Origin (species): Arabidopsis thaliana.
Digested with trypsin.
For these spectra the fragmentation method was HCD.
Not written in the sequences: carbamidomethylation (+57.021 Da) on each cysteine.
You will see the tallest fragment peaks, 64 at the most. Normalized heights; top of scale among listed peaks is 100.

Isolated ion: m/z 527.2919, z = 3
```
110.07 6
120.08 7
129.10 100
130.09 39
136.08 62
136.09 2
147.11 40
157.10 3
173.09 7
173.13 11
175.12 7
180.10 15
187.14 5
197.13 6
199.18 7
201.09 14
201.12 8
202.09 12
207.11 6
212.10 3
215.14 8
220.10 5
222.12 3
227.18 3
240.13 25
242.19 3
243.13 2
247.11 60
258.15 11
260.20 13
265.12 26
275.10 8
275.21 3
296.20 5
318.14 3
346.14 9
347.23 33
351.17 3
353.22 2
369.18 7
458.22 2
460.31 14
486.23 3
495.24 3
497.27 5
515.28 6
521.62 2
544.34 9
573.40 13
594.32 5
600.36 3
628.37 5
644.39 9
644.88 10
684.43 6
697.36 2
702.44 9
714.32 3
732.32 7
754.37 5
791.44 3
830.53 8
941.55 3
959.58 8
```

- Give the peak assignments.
  y1-H2O: 129.10
y1-NH3: 130.09
Y immonium: 136.08
y1: 147.11
int(AE-CO): 173.09
int(IS-CO): 173.13
int(LI-CO): 199.18
int(AE): 201.09
int(IS): 201.12
int(EL-CO): 215.14
int(LI): 227.18
int(EK-H2O): 240.13
y2-H2O: 242.19
int(EL): 243.13
int(EK): 258.15
y2: 260.20
a2: 265.12
b2-H2O: 275.10
b3-H2O: 346.14
y3: 347.23
int(AEKE): 458.22
y4: 460.31
b8-H2O 2+: 495.24
int(EKEK): 515.28
y9 2+: 544.34
y5: 573.40
y11 2+: 644.39
y11 2+ M+1: 644.88
y6-H2O: 684.43
y6: 702.44
b6-H2O: 732.32
y7: 830.53
y8: 959.58

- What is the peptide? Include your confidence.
  EYAEKEKELISLK
ID confidence: high

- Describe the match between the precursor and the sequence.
  The theoretical value, m/z 527.2908, yields a relative error of +2.1 ppm.

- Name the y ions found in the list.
  y1, y2, y3, y4, y5, y6, y7, y8, y9 and y11.